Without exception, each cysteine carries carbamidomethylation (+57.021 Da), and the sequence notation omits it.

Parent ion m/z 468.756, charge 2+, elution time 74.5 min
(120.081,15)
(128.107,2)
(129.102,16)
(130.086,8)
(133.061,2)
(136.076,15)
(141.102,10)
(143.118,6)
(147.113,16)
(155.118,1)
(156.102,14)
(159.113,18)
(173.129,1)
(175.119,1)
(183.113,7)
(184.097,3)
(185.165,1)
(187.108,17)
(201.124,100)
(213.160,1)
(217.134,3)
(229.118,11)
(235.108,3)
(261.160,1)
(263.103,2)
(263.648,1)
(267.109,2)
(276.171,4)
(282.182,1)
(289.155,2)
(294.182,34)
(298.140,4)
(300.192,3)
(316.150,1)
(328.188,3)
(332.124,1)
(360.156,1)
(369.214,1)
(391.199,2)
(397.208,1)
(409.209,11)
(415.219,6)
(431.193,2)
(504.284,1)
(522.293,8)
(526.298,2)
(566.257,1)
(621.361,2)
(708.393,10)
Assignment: DISVLDFK, probability 99%
PTMs: none
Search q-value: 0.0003
Species: Treponema denticola
Measured neutral mass: 935.497 Da
Matched peaks: 201.124 a2, 294.182 y2, 159.113 internal SV-CO, 187.108 internal SV, 147.113 y1, 129.102 y1-H2O, 120.081 imm. F, 229.118 b2, 409.209 y3, 708.393 y6, 130.086 y1-NH3, 522.293 y4, 415.219 b4, 298.140 b3-H2O, 276.171 y2-H2O, 235.108 internal DF-CO, 300.192 internal ISV, 328.188 internal VLD, 621.361 y5, 263.103 internal DF, 391.199 y3-H2O, 504.284 y4-H2O, 397.208 b4-H2O, 282.182 internal ISV-H2O, 316.150 b3, 213.160 internal VL, 185.165 internal VL-CO

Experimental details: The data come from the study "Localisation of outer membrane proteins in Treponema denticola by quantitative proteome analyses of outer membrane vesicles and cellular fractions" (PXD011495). The sample originates from Treponema denticola ATCC 35405. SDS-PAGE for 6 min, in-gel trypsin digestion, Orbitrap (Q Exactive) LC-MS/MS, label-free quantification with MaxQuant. The sample: strain: ATCC 35405. The protein sample was treated with trypsin for digestion. How were the spectra acquired? On Q Exactive, using HCD.